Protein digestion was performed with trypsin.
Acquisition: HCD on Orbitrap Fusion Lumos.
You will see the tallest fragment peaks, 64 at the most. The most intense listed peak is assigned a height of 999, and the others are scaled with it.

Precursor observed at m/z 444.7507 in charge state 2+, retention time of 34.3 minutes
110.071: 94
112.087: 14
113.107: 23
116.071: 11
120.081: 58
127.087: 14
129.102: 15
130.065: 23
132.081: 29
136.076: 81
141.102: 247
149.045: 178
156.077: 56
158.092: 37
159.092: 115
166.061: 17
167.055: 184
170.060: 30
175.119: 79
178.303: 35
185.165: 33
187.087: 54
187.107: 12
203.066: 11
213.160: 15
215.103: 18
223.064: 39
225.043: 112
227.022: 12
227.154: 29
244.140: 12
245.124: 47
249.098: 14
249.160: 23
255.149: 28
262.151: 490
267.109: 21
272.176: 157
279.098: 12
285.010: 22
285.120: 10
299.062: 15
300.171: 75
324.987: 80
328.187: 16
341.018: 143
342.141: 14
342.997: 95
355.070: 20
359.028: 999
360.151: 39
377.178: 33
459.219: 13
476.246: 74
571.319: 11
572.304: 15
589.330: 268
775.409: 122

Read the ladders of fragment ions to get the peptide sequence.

Neutral mass 887.487 Da (precursor m/z 444.7507, 2+).

y ladder from the C-terminus, baseline water + proton = 19.018:
y1 175.119: +156.101 = R
y2 262.151: +87.032 = S
y3 377.178: +115.027 = D
y4 476.246: +99.068 = V
y5 589.330: +113.084 = L/I
y6 775.409: +186.079 = W
Mass difference, last y ion to MH+: 113.09 = L/I

The peptide comes out as IWLVDSR, calculated mass 887.487 Da. Note that the steps do not separate L from I.

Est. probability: 99%
Assigned peaks: {"175.119": "y1", "262.151": "y2", "377.178": "y3", "476.246": "y4", "589.330": "y5", "775.409": "y6", "300.171": "b2", "158.092": "y1-NH3", "244.140": "y2-H2O", "245.124": "y2-NH3", "360.151": "y3-NH3", "459.219": "y4-NH3", "571.319": "y5-H2O", "572.304": "y5-NH3", "272.176": "a2", "328.187": "internal-LVD", "112.087": "R-NH3 immonium", "159.092": "W immonium"}